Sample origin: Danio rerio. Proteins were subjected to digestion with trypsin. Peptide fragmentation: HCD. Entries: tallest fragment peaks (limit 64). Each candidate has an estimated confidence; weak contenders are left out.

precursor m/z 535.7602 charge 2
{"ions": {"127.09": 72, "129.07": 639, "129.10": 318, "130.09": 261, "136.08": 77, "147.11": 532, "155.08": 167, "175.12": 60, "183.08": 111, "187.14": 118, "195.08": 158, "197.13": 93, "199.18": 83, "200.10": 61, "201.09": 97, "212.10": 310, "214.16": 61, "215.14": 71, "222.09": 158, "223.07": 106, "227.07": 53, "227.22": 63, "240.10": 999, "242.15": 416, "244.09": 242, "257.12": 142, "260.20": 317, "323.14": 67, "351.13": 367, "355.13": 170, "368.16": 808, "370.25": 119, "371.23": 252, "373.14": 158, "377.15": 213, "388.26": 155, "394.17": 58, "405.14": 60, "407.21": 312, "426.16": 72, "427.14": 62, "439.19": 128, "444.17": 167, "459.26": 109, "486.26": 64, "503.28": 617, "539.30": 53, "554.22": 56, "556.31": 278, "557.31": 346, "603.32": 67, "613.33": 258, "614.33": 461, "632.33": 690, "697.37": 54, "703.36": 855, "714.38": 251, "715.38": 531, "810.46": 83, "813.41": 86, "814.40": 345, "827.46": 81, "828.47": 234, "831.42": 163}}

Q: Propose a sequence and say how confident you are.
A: [-17.0265]-QQQAEDQLK
Certainty: high, 99%

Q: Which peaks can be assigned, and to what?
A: y1-H2O 129.10, y1-NH3 130.09, y1 147.11, internal AE-H2O 183.08, internal QA 200.10, internal AE 201.09, a2 212.10, b2-H2O 222.09, b2-NH3 223.07, b2 240.10, internal DQ 244.09, internal QQ 257.12, y2 260.20, b3-NH3 351.13, internal EDQ-H2O 355.13, b3 368.16, y3-H2O 370.25, y3-NH3 371.23, internal EDQ 373.14, y3 388.26, y7-H2O 2+ 407.21, b4 439.19, internal QAED 444.17, y4-NH3 486.26, y4 503.28, y5 632.33, y6 703.36, y7-H2O 813.41, y7-NH3 814.40, y7 831.42
Likely also present: GAILTGPPGTGK/2 at m/z 534.81, with b2 129.07, b3 242.15, y5 459.26, y6 556.31, y7 613.33, y8 714.38, y9 827.46